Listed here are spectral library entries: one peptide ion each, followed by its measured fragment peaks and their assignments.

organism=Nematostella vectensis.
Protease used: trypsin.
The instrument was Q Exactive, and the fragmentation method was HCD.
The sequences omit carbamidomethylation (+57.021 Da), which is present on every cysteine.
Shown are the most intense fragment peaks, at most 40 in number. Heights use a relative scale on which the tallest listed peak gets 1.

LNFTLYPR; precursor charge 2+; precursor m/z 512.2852
855.48   0.044
853.45   0.189
796.43   0.112 <y6>
742.41   0.056
649.36   0.087 <y5>
629.32   0.078
581.33   0.023
548.32   0.186 <y4>
514.30   0.033
468.24   0.031
375.20   0.030 <b3>
330.18   0.013
286.18   0.014
284.20   0.039
272.17   0.045 <y2>
261.12   0.022
228.13   0.224 <b2>
217.08   0.037
200.14   0.058 <a2>
199.07   0.013
197.13   0.042
183.11   0.051
175.12   0.084 <y1>
173.13   0.029
171.11   0.085
159.09   0.028
143.12   1.000
136.08   0.043 <imm Y>
129.10   0.038
129.05   0.063
120.08   0.125 <imm F>
111.04   0.045
98.10   0.060
97.93   0.014
87.06   0.026 <imm N>
86.10   0.255 <imm L/I>
85.10   0.042
84.08   0.024
72.08   0.073
71.09   0.058
Assignment confidence: confident

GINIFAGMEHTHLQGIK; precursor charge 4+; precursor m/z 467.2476
1062.56   0.046 <y9>
933.53   0.100 <y8>
796.47   0.144 <y7>
787.44   0.061
734.87   0.358 <y13++>
725.87   0.079 <y13-H2O++>
722.43   0.186
695.42   0.105 <y6>
661.34   0.383 <y12++>
652.33   0.083 <y12-H2O++>
625.82   0.329 <y11++>
616.81   0.091 <y11-H2O++>
605.28   0.088
597.31   0.067 <y10++>
558.36   0.070 <y5>
531.74   0.059
487.30   0.047
458.26   0.075 <y8-H2O++>
445.28   0.071 <y4>
428.25   0.046 <y4-NH3>
361.72   0.059
317.22   0.126 <y3>
306.20   0.061
285.16   0.134 <b3>
276.13   0.085 <int(FAG)>
260.20   0.050 <y2>
233.16   0.061
228.13   0.140 <int(IN)>
219.11   0.077 <int(FA)>
200.14   0.736 <int(IN-CO)>
191.12   0.153 <int(FA-CO)>
183.15   0.110
183.11   0.191
171.11   0.199 <b2>
155.12   0.157
147.11   0.152 <y1>
143.12   1.000 <a2>
141.10   0.078
130.09   0.091 <y1-NH3>
129.10   0.130 <y1-H2O>
Assignment confidence: confident

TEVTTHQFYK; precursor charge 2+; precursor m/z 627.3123
1075.54   0.156
1023.52   0.243 <y8>
944.44   0.052 <b8>
924.45   0.335 <y7>
830.37   0.053
823.41   0.151 <y6>
737.38   0.064
734.33   0.060
722.36   0.124 <y5>
656.87   0.050
601.31   0.108
585.30   0.078 <y4>
574.80   0.185
568.28   0.065
567.29   0.050 <y4-H2O>
538.28   0.229
512.27   0.214 <y8++>
462.73   0.088 <y7++>
457.24   0.057 <y3>
330.17   0.104 <b3>
310.17   0.082 <y2>
266.12   0.050 <int(HQ)>
266.08   0.057
246.18   0.111
231.10   1.000 <b2>
226.15   0.052
213.09   0.056 <b2-H2O>
203.10   0.589 <a2>
201.12   0.087 <int(VT)>
199.07   0.058
185.09   0.088
168.07   0.136
147.11   0.349 <y1>
140.07   0.069
140.05   0.137
136.08   0.176 <imm Y>
130.09   0.166 <y1-NH3>
129.10   0.470 <y1-H2O>
120.08   0.058 <imm F>
110.07   0.080 <imm H>
Assignment confidence: confident

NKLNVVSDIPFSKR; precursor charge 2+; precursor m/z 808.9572
1374.77   0.513 <y12>
1261.69   0.867 <y11>
1147.64   0.289 <y10>
1048.58   1.000 <y9>
983.55   0.096 <b9>
949.51   0.753 <y8>
870.47   0.097 <b8>
862.48   0.154 <y7>
800.45   0.357 <precursor-NH3++>
799.95   0.073 <precursor-H2O++>
791.94   0.081
757.43   0.074
756.92   0.122
756.41   0.091
751.94   0.128 <y13++>
747.45   0.736 <y6>
687.89   0.113 <y12++>
668.41   0.237 <b6>
634.37   0.599 <y5>
569.34   0.334 <b5>
552.31   0.147 <b5-NH3>
541.35   0.088 <a5>
470.27   0.138 <b4>
453.25   0.127 <b4-NH3>
356.23   0.565 <b3>
339.20   0.110 <b3-NH3>
338.22   0.321 <b3-H2O>
327.20   0.117 <int(LNV)>
321.19   0.114
266.08   0.076
252.17   0.113
243.15   0.628 <b2>
228.13   0.135 <int(LN)>
226.12   0.430 <b2-NH3>
225.14   0.097 <b2-H2O>
209.09   0.365
198.12   0.103
184.11   0.107
175.12   0.296 <y1>
129.10   0.476
Assignment confidence: confident